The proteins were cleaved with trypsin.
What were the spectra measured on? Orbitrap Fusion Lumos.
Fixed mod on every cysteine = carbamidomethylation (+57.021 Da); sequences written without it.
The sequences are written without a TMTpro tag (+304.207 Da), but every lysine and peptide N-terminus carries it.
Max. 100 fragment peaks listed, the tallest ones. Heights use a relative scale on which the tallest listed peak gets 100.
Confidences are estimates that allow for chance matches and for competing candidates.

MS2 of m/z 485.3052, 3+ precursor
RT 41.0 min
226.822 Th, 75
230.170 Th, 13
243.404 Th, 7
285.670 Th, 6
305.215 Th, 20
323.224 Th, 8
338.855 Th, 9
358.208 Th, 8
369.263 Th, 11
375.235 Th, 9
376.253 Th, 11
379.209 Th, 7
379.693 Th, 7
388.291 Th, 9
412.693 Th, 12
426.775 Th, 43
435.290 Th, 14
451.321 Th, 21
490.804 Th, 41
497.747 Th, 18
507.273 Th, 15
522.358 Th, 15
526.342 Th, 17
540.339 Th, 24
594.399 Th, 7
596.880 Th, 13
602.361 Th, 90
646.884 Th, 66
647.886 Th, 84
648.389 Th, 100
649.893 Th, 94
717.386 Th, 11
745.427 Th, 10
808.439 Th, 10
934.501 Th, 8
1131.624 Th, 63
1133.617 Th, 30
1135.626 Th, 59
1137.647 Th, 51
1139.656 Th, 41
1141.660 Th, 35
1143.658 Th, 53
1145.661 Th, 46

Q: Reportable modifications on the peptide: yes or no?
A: None.

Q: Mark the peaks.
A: y3+ at 375.235; y5+ at 602.361; y6+ at 717.386; b1++ at 369.263; b2++ at 426.775; b3++ at 490.804; b4++ at 540.339; b5++ at 596.880; y3-NH3+ at 358.208; whole tag at 305.215

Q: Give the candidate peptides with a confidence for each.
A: KDQVLSR
P(correct): 0.98
Alternatives: -

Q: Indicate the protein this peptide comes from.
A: Large Ala/Glu-rich protein (Bd1169, Q6MNR9), residues 11 to 17.

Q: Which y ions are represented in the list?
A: y3, y5 and y6.

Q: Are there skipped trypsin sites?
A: After K1; 1 in total.

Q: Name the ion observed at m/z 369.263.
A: The peak at m/z 369.263 comes from b1++, that is, the first residue (K), charge 2+.